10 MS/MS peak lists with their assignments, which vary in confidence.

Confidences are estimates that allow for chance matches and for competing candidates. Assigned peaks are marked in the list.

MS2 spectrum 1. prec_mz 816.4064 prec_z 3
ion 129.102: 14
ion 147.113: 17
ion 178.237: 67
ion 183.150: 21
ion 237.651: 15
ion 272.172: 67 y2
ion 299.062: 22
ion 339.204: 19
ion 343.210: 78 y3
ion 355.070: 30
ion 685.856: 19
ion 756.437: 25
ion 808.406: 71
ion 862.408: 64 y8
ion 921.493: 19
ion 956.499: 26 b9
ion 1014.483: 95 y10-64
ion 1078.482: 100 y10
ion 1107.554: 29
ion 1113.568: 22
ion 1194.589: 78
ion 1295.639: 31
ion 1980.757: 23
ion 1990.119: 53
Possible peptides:
1. KQLESAVAEISNVSEGEM(ox)SVAPR (90%)
Mods: oxidation on M18 | Elemental formula: C101H171N29O39S | Share of listed intensity explained: 43% | Bond coverage: 5 of 22 | Residues the ladder does not order: K1-E9, I10-V13, S14-E15, G16-V20, P22-R23

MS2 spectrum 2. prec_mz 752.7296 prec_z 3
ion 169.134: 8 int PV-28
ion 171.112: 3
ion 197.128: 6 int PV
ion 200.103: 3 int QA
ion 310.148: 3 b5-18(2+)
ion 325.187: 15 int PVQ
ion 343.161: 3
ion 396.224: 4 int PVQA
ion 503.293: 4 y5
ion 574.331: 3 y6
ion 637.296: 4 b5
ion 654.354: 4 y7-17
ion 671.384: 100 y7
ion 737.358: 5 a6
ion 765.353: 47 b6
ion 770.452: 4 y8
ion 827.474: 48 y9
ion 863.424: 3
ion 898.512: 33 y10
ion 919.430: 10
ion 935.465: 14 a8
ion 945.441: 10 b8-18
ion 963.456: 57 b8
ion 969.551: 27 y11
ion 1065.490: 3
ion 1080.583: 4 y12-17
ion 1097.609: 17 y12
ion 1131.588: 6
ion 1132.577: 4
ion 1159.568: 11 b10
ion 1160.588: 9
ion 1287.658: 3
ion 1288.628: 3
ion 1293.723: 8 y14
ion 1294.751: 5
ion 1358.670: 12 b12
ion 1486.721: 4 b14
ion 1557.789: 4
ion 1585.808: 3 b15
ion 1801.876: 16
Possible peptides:
1. RSEYTQPTPVQAAGVPAALSGR (99%)
Mods: none | Elemental formula: C97H158N30O32 | Share of listed intensity explained: 86% | Bond coverage: 11 of 21 | Residues the ladder does not order: R1-T5, P7-T8, P9-V10, A18-R22

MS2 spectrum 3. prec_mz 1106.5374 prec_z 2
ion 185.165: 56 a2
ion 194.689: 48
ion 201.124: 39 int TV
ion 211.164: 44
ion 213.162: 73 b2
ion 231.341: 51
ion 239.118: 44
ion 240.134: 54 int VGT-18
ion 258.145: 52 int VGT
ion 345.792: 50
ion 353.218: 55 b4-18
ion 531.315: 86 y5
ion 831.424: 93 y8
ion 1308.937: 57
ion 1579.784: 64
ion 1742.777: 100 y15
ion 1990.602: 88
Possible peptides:
1. LVGTVYDFDEEIANDGVDLK (60%)
2. something else (40%)

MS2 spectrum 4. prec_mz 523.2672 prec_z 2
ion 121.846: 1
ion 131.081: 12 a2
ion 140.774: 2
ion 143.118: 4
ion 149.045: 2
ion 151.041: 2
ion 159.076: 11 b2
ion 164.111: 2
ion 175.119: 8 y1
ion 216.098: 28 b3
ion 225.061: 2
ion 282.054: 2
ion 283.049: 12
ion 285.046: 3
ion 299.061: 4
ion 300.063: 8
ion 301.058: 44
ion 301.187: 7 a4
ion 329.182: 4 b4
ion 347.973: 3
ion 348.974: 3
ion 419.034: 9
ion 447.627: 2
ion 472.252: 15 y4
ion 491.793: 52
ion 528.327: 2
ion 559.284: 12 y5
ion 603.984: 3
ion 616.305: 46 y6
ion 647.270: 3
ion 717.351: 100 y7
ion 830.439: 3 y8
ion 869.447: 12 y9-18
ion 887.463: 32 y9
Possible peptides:
1. SAGLTGSPAER (99%)
Mods: none | Elemental formula: C42H72N14O17 | Share of listed intensity explained: 63% | Bond coverage: 7 of 10 | Organism: Trichoplusia ni | Residues the ladder does not order: S1-A2, P8-E10

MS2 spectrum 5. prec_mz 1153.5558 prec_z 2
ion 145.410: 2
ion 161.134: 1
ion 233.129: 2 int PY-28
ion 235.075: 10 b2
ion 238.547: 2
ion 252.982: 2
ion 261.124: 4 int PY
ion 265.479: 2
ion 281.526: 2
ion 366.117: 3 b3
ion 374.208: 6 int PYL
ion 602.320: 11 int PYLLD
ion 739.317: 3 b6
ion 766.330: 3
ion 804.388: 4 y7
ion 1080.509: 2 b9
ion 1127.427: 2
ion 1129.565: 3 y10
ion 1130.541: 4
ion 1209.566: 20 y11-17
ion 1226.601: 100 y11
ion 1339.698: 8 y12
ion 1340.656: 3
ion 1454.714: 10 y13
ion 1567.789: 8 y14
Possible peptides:
1. SM(ox)MPYLLDLPPLDNNDNTVK (85%)
2. something else (15%)
Mods: oxidation on M2 | Elemental formula: C100H160N24O34S2 | Share of listed intensity explained: 90% | Bond coverage: 8 of 19 | Organism: Trichoplusia ni | Residues the ladder does not order: S1-M2, P4-L6, P11-D13, N14-K20

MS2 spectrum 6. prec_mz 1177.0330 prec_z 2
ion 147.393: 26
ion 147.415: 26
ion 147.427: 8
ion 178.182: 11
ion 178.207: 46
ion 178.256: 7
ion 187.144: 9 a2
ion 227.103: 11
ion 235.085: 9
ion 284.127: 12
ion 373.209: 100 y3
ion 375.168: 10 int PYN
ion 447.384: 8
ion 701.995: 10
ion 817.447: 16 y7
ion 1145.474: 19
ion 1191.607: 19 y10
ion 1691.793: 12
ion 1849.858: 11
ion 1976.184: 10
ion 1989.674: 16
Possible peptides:
1. TLNDSSGGNDNSPYNPSFIPEK (60%)
2. something else (40%)

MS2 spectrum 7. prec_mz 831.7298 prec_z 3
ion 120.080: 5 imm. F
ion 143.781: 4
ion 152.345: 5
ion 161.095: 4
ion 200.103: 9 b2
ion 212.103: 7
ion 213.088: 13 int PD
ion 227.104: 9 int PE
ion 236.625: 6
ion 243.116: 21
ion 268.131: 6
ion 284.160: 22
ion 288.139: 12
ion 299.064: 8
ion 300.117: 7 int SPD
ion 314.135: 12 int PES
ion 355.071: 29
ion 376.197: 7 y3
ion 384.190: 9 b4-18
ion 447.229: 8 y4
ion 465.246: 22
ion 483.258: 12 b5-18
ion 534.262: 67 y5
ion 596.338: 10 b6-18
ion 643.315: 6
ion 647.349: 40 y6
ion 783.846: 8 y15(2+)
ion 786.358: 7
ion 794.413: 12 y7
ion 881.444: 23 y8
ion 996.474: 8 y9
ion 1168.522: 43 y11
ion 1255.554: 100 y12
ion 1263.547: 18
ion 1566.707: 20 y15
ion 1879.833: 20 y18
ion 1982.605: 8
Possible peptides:
1. AQTTVIPESPDVSGDDSFISASNR (99%)
Mods: none | Elemental formula: C104H165N29O42 | Share of listed intensity explained: 70% | Bond coverage: 12 of 23 | Organism: Trichoplusia ni | Residues the ladder does not order: A1-Q2, T3-I6, P7-S9, P10-V12, G14-D15, S22-R24

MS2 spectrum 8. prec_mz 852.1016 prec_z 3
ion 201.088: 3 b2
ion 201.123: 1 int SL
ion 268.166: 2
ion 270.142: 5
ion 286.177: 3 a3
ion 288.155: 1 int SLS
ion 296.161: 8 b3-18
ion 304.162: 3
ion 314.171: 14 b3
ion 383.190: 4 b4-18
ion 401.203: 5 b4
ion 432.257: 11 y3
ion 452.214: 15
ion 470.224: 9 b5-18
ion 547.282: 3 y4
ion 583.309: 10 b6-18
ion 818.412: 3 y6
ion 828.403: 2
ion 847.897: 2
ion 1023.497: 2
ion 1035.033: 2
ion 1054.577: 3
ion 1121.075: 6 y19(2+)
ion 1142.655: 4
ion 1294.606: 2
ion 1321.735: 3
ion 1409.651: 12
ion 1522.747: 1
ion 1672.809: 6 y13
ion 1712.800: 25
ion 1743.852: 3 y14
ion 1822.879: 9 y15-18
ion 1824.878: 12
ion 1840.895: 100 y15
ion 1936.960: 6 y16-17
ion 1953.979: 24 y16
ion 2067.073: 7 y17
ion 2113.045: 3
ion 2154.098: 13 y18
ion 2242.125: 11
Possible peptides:
1. (ac)-ASLSSLLPAPTQQVWDRDDERK (99%)
Mods: acetylation on the N-terminus | Elemental formula: C110H176N32O38 | Share of listed intensity explained: 70% | Bond coverage: 11 of 21 | Residues the ladder does not order: A1-S2, P10-D16, R17-D18, E20-K22

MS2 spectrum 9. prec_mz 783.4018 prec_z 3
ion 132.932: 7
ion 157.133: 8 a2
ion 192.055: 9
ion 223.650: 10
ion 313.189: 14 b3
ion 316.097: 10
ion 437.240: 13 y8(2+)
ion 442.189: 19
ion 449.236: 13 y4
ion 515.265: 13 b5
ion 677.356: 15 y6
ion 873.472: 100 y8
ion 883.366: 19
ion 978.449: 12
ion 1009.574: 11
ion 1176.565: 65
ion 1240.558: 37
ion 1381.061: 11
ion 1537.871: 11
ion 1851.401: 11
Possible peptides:
1. ALQMALQVVEGM(ox)STPVDLSNTK (60%)
2. something else (40%)

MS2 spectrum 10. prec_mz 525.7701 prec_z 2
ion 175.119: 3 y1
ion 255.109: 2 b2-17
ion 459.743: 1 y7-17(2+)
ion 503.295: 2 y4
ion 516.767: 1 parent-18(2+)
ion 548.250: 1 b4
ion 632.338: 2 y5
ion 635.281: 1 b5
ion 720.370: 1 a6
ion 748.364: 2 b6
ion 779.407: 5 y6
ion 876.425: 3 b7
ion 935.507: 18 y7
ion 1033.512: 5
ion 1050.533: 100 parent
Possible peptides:
1. DRFESLQR (99%)
Mods: none | Elemental formula: C44H71N15O15 | Share of listed intensity explained: 97% | Bond coverage: 7 of 7 | Residues the ladder does not order: none

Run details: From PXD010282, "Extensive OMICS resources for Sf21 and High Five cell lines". Species in the dataset: Spodoptera frugiperda and Trichoplusia ni. Proteins were subjected to digestion with trypsin. Fragment m/z values are singly charged equivalents where a charge could be assigned, and as recorded otherwise.